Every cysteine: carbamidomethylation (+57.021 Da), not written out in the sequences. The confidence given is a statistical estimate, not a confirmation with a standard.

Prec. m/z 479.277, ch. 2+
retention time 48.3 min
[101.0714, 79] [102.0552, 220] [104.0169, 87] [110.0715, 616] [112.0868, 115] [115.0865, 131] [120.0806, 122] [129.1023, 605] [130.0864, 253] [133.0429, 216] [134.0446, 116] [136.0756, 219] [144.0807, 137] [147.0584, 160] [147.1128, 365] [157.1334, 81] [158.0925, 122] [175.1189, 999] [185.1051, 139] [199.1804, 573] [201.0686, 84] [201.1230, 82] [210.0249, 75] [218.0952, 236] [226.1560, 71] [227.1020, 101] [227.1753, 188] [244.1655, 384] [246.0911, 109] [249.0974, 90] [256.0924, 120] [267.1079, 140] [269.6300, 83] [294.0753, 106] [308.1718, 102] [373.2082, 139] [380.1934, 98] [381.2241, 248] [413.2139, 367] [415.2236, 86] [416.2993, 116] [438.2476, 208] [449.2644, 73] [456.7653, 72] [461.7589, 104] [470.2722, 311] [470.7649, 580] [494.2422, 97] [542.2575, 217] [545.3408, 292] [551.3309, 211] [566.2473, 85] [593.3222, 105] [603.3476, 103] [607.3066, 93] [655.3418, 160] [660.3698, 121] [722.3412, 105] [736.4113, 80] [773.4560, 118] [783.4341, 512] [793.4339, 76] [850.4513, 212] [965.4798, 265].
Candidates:
1. [Formyl]-RLDELKR: moderate, 75%
2. anything else: very weak, 25%
Measured neutral mass: 956.539 Da
Fragment ions:
y1 175.1189
y3 416.2993
y4 545.3408
y5 660.3698
y6 773.4560
b1 185.1051
b3 413.2139
b4 542.2575
b5 655.3418
b6 783.4341
y1-17 158.0925
precursor-18^2 470.2722
precursor-17^2 470.7649
imm(E) 102.0552
imm(R-17) 112.0868

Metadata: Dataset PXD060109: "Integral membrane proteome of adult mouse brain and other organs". In terms of species, the sample is from Mus musculus. Sample conditions: genotype: wild type; material: heart; extract: integral membrane fraction (carbonate-extracted); time: adult. Proteins were cut into peptides with trypsin.